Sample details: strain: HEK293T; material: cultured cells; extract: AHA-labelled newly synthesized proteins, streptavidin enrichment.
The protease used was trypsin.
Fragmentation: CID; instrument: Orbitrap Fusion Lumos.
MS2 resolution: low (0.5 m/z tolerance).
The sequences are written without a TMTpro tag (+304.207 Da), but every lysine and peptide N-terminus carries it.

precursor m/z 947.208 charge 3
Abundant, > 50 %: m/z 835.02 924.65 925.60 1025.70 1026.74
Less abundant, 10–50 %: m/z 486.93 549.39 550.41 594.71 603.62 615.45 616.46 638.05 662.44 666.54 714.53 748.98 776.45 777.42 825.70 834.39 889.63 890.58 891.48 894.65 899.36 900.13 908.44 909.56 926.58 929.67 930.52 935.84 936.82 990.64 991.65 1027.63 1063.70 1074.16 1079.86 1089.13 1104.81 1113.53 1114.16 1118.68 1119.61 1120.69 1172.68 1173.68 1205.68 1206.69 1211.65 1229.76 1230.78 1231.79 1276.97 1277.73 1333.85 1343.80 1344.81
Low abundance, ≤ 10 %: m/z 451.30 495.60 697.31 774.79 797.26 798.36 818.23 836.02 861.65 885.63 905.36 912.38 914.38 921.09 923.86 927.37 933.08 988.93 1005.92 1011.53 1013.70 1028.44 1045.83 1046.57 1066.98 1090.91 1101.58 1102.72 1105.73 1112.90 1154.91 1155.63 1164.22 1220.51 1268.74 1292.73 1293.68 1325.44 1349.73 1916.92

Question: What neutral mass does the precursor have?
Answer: Result 2838.602 Da; calc: (m/z − 1.00728) × 3.

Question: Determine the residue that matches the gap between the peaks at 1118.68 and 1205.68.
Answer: Spacing 87.00 -> serine (S), residue mass 87.03.

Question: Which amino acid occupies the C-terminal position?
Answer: R (arginine).

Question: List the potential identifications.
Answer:
- MILNLTQSSGFNGFTPLVTLLLR | 99%

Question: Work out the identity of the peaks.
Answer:
* 549.39 = b2
* 603.62 = b8++
* 615.45 = y5
* 616.46 = y5 13C
* 662.44 = b3
* 714.53 = y6
* 748.98 = b11++
* 774.79 = y14++
* 776.45 = b4
* 777.42 = b4 13C
* 818.23 = y15++
* 825.70 = b13-H2O++
* 834.39 = b13++
* 861.65 = y16++
* 889.63 = b5
* 890.58 = b5 13C
* 908.44 = b14++
* 924.65 = y8
* 990.64 = b6
* 991.65 = b6 13C
* 1025.70 = y9
* 1026.74 = y9 13C
* 1063.70 = b17++
* 1118.68 = b7
* 1119.61 = b7 13C
* 1172.68 = y10
* 1205.68 = b8
* 1220.51 = b20++
* 1229.76 = y11
* 1276.97 = b21++
* 1292.73 = b9
* 1293.68 = b9 13C
* 1343.80 = y12
* 1344.81 = y12 13C
* 1349.73 = b10